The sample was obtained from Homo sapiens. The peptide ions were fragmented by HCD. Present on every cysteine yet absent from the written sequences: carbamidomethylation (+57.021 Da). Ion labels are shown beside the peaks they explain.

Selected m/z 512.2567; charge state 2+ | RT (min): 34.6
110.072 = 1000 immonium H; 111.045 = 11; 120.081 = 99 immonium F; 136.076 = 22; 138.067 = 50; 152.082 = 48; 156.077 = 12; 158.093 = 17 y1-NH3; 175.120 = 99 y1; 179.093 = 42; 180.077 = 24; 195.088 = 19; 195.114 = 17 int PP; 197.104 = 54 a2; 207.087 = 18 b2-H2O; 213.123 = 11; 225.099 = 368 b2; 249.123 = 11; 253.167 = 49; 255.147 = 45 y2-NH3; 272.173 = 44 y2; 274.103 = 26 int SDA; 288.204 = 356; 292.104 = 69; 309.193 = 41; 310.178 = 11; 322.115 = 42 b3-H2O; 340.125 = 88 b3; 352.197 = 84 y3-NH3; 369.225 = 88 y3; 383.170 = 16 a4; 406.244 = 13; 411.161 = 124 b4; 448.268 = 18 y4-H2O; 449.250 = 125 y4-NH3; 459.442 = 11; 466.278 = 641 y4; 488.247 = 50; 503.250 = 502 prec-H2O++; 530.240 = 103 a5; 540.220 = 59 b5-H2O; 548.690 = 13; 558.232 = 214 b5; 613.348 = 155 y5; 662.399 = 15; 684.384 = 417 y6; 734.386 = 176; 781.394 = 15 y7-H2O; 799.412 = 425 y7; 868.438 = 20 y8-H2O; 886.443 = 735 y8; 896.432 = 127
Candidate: HSDAFPPPR, firm
Modifications: none | Chemical formula: C46H66N14O13 | Monoisotopic mass: 1022.4934 Da | Precursor mass error: +5.3 ppm | Intensity explained: 83% | Cleavages seen: 8 of 8 | Protein: Ketohexokinase (KHK, P50053)